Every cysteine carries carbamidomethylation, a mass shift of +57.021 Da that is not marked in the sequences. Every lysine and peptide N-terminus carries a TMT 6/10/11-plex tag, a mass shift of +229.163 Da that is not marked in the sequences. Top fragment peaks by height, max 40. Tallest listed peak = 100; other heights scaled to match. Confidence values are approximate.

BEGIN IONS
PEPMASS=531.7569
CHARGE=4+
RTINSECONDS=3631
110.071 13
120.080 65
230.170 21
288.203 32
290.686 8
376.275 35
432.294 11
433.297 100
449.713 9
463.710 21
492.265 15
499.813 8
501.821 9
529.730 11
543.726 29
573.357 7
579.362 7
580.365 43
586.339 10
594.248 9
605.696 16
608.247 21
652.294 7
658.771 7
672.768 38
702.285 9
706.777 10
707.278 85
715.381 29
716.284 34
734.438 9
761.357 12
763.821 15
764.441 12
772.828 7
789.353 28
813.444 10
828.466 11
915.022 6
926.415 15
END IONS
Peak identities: 376.275 = y1 +K, 433.297 = y2 +G, 580.365 = y3 +F, 290.686 = y3++, 492.265 = b2 +FD, 652.294 = b3 +C, 789.353 = b4 +H, 926.415 = b5 +H, 463.710 = b5++, 543.726 = b6++ +C, 608.247 = b7++ +E, 672.768 = b8++ +E, 716.284 = b9++ +S, 772.828 = b10++ +L, 707.278 = b9-H2O++, 763.821 = b10-H2O++, 761.357 = a4, 110.071 = imm H, 120.080 = imm F, 230.170 = whole tag
Putative IDs:
1) FDCHHCEESLFGK | very high
Modified residues: only the fixed ones
Formula: C87[13C]8H140N22[15N]2O27S2
Theoretical neutral mass: 2122.9970 Da
Mass error: +0.7 ppm
Bonds covered: 11 of 12
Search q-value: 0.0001
Protein match: LIM zinc-binding domain-containing protein (FHL2, A0ABI7W450)
Organism: Felis catus
Order taken from the database: F1-D2

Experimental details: Species of origin: Felis catus. Experimental condition: material: kidney medulla. Proteolysis: trypsin. Acquired on Orbitrap Fusion Lumos.